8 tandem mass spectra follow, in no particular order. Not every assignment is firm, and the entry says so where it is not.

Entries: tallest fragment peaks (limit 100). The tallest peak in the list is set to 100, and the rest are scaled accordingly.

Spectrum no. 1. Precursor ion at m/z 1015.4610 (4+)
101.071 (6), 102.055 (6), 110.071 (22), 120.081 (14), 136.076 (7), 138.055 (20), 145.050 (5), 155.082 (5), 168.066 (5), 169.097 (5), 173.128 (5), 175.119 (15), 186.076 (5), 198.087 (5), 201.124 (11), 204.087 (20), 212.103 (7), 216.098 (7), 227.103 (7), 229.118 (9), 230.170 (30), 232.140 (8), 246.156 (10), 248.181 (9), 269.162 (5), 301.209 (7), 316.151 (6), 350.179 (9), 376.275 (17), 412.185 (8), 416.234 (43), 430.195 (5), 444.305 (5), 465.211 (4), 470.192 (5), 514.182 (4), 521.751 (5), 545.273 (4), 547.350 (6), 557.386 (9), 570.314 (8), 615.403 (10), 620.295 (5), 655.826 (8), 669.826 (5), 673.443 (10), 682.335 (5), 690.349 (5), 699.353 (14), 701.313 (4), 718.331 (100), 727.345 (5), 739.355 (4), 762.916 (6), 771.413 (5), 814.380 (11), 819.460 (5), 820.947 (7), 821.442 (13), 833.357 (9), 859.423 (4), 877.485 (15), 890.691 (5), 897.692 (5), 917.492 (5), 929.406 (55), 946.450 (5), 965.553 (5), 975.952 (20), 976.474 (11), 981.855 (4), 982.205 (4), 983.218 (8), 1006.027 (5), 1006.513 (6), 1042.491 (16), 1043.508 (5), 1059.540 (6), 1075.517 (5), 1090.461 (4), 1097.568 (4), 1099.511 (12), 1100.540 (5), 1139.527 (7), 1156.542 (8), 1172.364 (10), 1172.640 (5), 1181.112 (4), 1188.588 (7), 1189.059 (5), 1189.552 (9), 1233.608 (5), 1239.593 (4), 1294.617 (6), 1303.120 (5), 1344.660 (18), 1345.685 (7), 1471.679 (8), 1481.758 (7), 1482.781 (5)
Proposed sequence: [TMT6plex]-ADPGEDDLGGTVDIVES[Phospho]EPENEHGVELLDPNNSMR
How sure: likely, 80%
Other contenders: [TMT6plex]-ADPGEDDLGGT[Phospho]VDIVESEPENEHGVELLDPNNSMR, long shot, 20%
Interpreted peaks (first sequence):
- y6, 718.331
- b7, 929.406
- b2, 416.234
- tag ion, 230.170
- H immonium, 110.071
- y17²⁺, 975.952
- y12, 1344.660
- b8, 1042.491
- y1, 175.119
- b5, 699.353
- b9, 1099.511
- b6, 814.380
- int. TV, 201.124
- int. DL, 229.118
- y7, 833.357
- y21-H3PO4²⁺ 13C, 1189.552
- b13, 1471.679
- b10, 1156.542
- b4, 570.314
- b1, 301.209
- int. GGT, 216.098
- y10, 1188.588
- int. PN, 212.103
- int. EP, 227.103
- y9, 1059.540
- E immonium, 102.055
- int. TVD, 316.151
- int. GGT-H2O, 198.087
- int. EPEN, 470.192
- y21-H3PO4²⁺, 1189.059
- y8, 946.450
- y9-NH3²⁺, 521.751
- int. PG, 155.082
- int. TV-CO, 173.128
- int. PGEDD, 514.182
- y8-NH3²⁺, 465.211
- y6-NH3, 701.313

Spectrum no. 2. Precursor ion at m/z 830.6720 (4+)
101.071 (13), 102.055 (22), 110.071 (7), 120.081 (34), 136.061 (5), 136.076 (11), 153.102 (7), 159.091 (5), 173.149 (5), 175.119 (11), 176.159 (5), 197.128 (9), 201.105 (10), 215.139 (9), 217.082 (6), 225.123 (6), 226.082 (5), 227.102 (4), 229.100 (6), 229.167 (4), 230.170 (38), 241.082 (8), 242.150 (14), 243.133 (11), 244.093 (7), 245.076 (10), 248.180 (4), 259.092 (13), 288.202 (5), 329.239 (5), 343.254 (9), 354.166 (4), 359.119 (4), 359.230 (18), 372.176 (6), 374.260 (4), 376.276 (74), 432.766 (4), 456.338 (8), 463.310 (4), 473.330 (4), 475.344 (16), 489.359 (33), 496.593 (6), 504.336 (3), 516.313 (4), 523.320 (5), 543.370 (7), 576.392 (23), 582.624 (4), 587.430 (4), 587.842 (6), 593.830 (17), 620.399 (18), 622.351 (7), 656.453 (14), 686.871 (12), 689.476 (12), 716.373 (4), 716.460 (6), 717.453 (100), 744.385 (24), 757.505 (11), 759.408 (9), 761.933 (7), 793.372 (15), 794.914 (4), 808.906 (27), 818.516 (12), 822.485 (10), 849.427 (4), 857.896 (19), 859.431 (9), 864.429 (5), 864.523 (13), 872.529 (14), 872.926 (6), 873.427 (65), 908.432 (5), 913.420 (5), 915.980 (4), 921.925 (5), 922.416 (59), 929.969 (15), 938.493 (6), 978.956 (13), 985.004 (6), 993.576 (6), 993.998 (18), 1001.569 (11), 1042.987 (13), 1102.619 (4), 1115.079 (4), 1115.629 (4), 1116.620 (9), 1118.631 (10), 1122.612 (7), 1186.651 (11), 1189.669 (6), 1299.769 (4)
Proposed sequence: [TMT6plex]-K[TMT6plex]ELSEES[Phospho]EDEELQLEEFPMLK[TMT6plex]
How sure: very likely, 95%
Chemical formula: C134[13C]12H235N27[15N]3O52PS
Calculated monoisotopic mass: 3318.6439 Da
Backbone bonds with an ion: 15 of 20
Interpreted peaks:
- y4, 717.453
- y1, 376.276
- b11-H3PO4²⁺, 873.427
- b11²⁺, 922.416
- tag ion, 230.170
- F immonium, 120.081
- y2, 489.359
- b10-H3PO4²⁺, 808.906
- b9-H3PO4²⁺, 744.385
- E immonium, 102.055
- b10²⁺, 857.896
- y4²⁺, 359.230
- b13-H3PO4²⁺, 993.998
- y3, 620.399
- b9²⁺, 793.372
- b12-H3PO4²⁺, 929.969
- int. LQ, 242.150
- b13²⁺, 1042.987
- Q immonium, 101.071
- b12²⁺, 978.956
- y5, 864.523
- int. EE, 259.092
- b8-H3PO4²⁺, 686.871
- int. EL, 243.133
- int. PM-CO, 201.105
- int. ED, 245.076
- int. EL-CO, 215.139
- int. EE-H2O, 241.082
- b7-H3PO4²⁺, 622.351
- y7, 1122.612
- int. EL-H2O, 225.123
- int. EEL, 372.176
- int. PM, 229.100
- y6, 993.576
- b6²⁺, 587.842
- int. SE, 217.082
- b11-H2O²⁺, 913.420
- b5²⁺, 523.320
- int. EEL-H2O, 354.166
- y5²⁺, 432.766
- b1, 587.430

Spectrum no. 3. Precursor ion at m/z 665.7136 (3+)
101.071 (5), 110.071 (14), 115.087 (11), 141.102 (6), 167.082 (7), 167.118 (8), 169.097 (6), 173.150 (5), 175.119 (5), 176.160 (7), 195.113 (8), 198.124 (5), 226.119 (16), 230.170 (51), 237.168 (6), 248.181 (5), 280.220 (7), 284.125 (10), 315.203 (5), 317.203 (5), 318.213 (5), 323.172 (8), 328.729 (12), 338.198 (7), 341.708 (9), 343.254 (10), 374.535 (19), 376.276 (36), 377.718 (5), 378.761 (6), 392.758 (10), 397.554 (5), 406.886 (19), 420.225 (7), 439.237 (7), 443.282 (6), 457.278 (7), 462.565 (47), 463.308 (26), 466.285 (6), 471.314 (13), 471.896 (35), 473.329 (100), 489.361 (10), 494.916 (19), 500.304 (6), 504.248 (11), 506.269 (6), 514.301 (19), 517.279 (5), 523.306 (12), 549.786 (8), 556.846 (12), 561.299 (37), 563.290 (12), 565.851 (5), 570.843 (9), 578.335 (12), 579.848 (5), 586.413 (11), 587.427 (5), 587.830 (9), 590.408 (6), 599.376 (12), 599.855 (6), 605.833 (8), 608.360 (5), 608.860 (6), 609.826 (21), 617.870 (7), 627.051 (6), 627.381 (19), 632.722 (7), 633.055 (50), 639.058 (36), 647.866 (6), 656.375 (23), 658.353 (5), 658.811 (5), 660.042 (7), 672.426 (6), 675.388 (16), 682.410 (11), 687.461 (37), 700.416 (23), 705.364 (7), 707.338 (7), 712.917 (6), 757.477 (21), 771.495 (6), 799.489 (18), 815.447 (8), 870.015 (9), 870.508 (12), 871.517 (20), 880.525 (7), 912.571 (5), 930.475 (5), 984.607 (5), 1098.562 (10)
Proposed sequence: [TMT6plex]-K[TMT6plex]S[Phospho]QENLGNLPK[TMT6plex]
How sure: near certain, 99%
Chemical formula: C76[13C]12H151N19[15N]3O27P
Calculated monoisotopic mass: 1994.1170 Da
Backbone bonds with an ion: 8 of 10
Interpreted peaks:
- y2, 473.329
- tag ion, 230.170
- p-H3PO4³⁺, 633.055
- y1, 376.276
- b8-H3PO4²⁺, 656.375
- y5, 757.477
- b5-H3PO4²⁺, 514.301
- b2-H3PO4²⁺, 328.729
- b5²⁺, 563.290
- y3, 586.413
- b3-H3PO4²⁺, 392.758
- b6-H3PO4²⁺, 570.843
- b8²⁺, 705.364
- p-NH3³⁺, 660.042
- b4-H3PO4²⁺, 457.278
- b9-H3PO4²⁺, 712.917
- y2²⁺, 237.168
- b4²⁺, 506.269
- b1, 587.427
- y7, 984.607
- b2²⁺, 377.718
- Q immonium, 101.071

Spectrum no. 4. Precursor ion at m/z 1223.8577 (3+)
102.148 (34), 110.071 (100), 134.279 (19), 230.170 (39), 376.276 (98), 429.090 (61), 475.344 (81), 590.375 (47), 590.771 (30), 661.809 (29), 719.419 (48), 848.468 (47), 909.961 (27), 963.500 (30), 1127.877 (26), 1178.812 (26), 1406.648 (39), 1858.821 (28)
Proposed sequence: [TMT6plex]-HREREAANEAC[Carbamidomethyl]FTAGDS[Phospho]S[Phospho]QDEAEEDVK[TMT6plex]
How sure: long shot, 30%
Other contenders: [TMT6plex]-HREREAANEAC[Carbamidomethyl]FT[Phospho]AGDS[Phospho]SQDEAEEDVK[TMT6plex], long shot, 15%; [TMT6plex]-HREREAANEAC[Carbamidomethyl]FT[Phospho]AGDSS[Phospho]QDEAEEDVK[TMT6plex], long shot, 15%
Interpreted peaks (first sequence):
- H immonium, 110.071
- y1, 376.276
- y2, 475.344
- y4, 719.419
- y3, 590.375
- y5, 848.468
- tag ion, 230.170

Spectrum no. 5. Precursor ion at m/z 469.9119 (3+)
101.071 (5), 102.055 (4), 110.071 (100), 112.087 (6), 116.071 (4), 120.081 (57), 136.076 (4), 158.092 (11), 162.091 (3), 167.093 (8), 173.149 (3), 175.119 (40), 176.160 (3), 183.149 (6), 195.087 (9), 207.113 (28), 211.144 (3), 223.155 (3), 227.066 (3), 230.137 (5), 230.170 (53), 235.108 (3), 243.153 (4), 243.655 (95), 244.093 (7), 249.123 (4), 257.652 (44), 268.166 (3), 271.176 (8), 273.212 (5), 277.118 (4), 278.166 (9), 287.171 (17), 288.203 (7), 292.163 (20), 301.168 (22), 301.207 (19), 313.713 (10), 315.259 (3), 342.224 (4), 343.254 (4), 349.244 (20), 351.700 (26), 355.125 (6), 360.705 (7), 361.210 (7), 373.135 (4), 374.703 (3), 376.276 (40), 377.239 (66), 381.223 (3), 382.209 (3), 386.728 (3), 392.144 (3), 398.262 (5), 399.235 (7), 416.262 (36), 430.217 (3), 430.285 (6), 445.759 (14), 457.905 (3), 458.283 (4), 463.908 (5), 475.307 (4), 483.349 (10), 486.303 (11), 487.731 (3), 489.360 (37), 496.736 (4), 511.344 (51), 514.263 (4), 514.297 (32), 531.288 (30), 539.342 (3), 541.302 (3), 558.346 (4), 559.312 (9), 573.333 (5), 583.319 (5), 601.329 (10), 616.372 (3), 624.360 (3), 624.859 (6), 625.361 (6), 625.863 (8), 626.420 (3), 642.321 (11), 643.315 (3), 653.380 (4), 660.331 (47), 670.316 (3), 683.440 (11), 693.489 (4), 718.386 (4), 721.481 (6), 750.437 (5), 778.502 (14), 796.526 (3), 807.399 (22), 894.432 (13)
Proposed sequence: [TMT6plex]-FHSFEDQLR
How sure: near certain, 99%
Chemical formula: C61[13C]4H95N16[15N]O18
Calculated monoisotopic mass: 1406.7146 Da
Backbone bonds with an ion: 8 of 8
Interpreted peaks:
- H immonium, 110.071
- b1, 377.239
- F immonium, 120.081
- tag ion, 230.170
- y5, 660.331
- b2²⁺, 257.652
- y1, 175.119
- y3, 416.262
- b2, 514.297
- y4, 531.288
- int. SF-CO, 207.113
- b3²⁺, 301.168
- y6, 807.399
- a1, 349.244
- b3-H2O²⁺, 292.163
- y7, 894.432
- y5-H2O, 642.321
- a2, 486.303
- y1-NH3, 158.092
- b3, 601.329
- y2-NH3, 271.176
- int. DQ, 244.093
- y3-NH3, 399.235
- y2, 288.203
- int. EDQ-H2O, 355.125
- R-NH3 immonium, 112.087
- b3-H2O, 583.319
- a3, 573.333
- p-H2O³⁺, 463.908
- Q immonium, 101.071
- int. FE-CO, 249.123
- b6²⁺, 496.736
- int. EDQ, 373.135
- E immonium, 102.055
- int. FE, 277.118
- y4-NH3, 514.263
- b4²⁺, 374.703
- b6-H2O²⁺, 487.731
- int. SF, 235.108
- b5-H2O²⁺, 430.217
- int. FED, 392.144

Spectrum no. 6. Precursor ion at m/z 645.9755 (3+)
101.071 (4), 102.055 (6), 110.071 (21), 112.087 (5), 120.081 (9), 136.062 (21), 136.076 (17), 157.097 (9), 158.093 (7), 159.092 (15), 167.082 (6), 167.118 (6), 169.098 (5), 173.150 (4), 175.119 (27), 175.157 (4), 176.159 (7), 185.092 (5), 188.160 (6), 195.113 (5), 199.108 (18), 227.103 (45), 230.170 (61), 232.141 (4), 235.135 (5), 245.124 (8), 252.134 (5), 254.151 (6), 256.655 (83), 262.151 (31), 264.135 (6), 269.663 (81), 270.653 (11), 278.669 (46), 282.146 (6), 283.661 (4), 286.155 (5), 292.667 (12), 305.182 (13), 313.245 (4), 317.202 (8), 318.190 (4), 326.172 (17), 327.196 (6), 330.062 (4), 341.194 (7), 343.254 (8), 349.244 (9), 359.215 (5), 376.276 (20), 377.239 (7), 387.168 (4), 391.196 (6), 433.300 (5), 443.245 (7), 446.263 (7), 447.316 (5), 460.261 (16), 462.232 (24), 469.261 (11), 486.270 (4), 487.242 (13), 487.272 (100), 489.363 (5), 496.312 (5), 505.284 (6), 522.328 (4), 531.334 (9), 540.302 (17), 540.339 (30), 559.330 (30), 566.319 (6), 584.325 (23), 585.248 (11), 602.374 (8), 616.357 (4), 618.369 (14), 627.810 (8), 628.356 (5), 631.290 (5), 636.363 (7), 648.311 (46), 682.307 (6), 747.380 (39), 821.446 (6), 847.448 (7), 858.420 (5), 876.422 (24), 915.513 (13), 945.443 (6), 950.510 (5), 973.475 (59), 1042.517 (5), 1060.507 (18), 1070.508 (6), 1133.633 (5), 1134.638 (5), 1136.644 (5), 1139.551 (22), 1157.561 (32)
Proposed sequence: [TMT6plex]-STS[Phospho]PPPSPEVWAESR
How sure: likely, 65%
Other contenders: [TMT6plex]-ST[Phospho]SPPPSPEVWAESR, long shot, 30%
Interpreted peaks (first sequence):
- b3-H3PO4, 487.272
- tag ion, 230.170
- y8, 973.475
- y5, 648.311
- y6, 747.380
- y10, 1157.561
- y2, 262.151
- y1, 175.119
- y4, 462.232
- b4-H3PO4, 584.325
- y10-H2O, 1139.551
- int. PEV, 326.172
- W immonium, 159.092
- y8²⁺, 487.242
- b3, 585.248
- b1, 317.202
- y11²⁺, 627.810
- y2-NH3, 245.124
- y1-NH3, 158.093
- y3, 391.196
- int. PPS-H2O, 264.135
- int. PPS, 282.146
- E immonium, 102.055
- b4, 682.307
- y7-H2O, 858.420
- y5-NH3, 631.290
- R-NH3 immonium, 112.087
- int. WAE, 387.168

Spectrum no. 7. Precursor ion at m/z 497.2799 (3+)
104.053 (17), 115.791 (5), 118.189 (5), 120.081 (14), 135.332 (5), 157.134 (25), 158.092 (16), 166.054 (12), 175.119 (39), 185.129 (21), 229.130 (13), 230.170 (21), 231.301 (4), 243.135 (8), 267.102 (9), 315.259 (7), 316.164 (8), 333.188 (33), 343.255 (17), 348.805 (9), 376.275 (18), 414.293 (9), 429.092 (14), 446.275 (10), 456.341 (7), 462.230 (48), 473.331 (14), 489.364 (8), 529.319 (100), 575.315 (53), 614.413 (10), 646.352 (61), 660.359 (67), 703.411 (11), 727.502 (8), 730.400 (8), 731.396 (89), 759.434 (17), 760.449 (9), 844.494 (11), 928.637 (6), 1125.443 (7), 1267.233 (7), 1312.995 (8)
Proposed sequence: [TMT6plex]-LADMALALESAR
How sure: near certain, 99%
Chemical formula: C61[13C]4H113N16[15N]O20S
Calculated monoisotopic mass: 1488.8173 Da
Backbone bonds with an ion: 10 of 11
Interpreted peaks:
- b3, 529.319
- b5, 731.396
- b4, 660.359
- y6, 646.352
- y5, 575.315
- y4, 462.230
- y1, 175.119
- y3, 333.188
- int. AL-CO, 157.134
- int. AL, 185.129
- tag ion, 230.170
- y7, 759.434
- b1, 343.255
- M immonium, 104.053
- y1-NH3, 158.092
- y2-NH3, 229.130
- b2, 414.293
- int. LE, 243.135
- y3-NH3, 316.164
- a1, 315.259

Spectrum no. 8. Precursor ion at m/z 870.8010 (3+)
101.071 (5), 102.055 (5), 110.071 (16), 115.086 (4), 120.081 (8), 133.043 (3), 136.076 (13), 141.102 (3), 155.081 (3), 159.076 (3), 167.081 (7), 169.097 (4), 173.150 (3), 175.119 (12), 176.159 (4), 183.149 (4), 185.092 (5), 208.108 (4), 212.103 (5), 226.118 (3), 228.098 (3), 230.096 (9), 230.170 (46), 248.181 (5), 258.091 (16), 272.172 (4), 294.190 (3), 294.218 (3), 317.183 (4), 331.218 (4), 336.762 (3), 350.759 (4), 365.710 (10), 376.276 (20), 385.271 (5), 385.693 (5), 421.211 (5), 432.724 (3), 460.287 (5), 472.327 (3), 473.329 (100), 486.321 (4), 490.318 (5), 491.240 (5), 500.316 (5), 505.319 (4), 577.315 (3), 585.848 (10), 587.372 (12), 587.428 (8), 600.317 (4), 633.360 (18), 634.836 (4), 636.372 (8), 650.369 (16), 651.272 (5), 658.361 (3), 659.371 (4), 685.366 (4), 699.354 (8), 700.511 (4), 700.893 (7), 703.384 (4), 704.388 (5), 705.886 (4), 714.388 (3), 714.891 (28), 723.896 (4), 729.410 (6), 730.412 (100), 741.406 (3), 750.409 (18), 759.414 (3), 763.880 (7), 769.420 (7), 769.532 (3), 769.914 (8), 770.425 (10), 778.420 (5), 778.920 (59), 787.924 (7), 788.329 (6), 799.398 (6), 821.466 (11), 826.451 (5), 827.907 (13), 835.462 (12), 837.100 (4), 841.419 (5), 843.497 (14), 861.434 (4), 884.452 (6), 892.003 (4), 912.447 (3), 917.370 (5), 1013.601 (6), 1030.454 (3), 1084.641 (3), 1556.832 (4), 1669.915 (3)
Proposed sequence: [TMT6plex]-K[TMT6plex]IS[Phospho]TEGNEEAGLLPC[Carbamidomethyl]PK[TMT6plex]
How sure: very likely, 95%
Chemical formula: C102[13C]12H192N24[15N]3O37PS
Calculated monoisotopic mass: 2609.3744 Da
Backbone bonds with an ion: 12 of 16
Interpreted peaks:
- y2, 473.329
- y4, 730.412
- b11-H3PO4²⁺, 778.920
- tag ion, 230.170
- b9-H3PO4²⁺, 714.891
- y1, 376.276
- b10-H3PO4²⁺, 750.409
- y3, 633.360
- int. PC[Carbamidomethyl], 258.091
- b8-H3PO4²⁺, 650.369
- y5, 843.497
- b11²⁺, 827.907
- b12-H3PO4²⁺, 835.462
- y4²⁺, 365.710
- b7-H3PO4²⁺, 585.848
- int. PC[Carbamidomethyl]-CO, 230.096
- b1, 587.428
- b8²⁺, 699.354
- b9²⁺, 763.880
- y7, 1013.601
- b12²⁺, 884.452
- b10²⁺, 799.398
- b5-H3PO4²⁺, 500.316
- b3-H3PO4²⁺, 385.271
- E immonium, 102.055
- b13-H3PO4²⁺, 892.003
- b2, 700.511
- b2²⁺, 350.759
- y3²⁺, 317.183
- b7²⁺, 634.836
- b11-H3PO4, 1556.832
- C(cam) immonium, 133.043
- b3-H3PO4, 769.532
- y8, 1084.641
- b1²⁺, 294.218
- b12-H3PO4, 1669.915

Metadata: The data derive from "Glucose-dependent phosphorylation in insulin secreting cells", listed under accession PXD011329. Sample species: Rattus norvegicus. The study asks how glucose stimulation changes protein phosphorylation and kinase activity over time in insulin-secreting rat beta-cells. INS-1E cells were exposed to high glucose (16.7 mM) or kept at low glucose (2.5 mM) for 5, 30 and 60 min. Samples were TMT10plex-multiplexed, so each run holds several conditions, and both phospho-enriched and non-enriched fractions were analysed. Digestion: trypsin. MS instrument: LTQ Orbitrap Elite.